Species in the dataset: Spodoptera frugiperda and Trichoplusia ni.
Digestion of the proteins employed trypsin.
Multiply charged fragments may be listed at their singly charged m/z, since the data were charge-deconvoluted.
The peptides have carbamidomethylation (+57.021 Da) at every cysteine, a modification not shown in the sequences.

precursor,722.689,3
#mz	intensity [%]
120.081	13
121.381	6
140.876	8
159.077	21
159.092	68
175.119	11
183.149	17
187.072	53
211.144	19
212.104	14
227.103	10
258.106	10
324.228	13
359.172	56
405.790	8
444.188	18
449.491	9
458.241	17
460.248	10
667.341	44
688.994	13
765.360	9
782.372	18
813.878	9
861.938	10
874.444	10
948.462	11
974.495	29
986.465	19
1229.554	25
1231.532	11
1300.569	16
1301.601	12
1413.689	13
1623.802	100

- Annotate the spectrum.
  120.081 → Imm-F
159.077 → a2
159.092 → Imm-W
175.119 → y1
183.149 → internal PI-CO
187.072 → b2
211.144 → internal PI
258.106 → b3
324.228 → internal PIL
444.188 → b4
667.341 → y5
782.372 → y6
861.938 → y15++
986.465 → y8
1229.554 → y10
1300.569 → y11
1413.689 → y12
1623.802 → y14

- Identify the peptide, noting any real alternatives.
  DAAWVPILANEGFN(+0.98)FHHAR (near certain)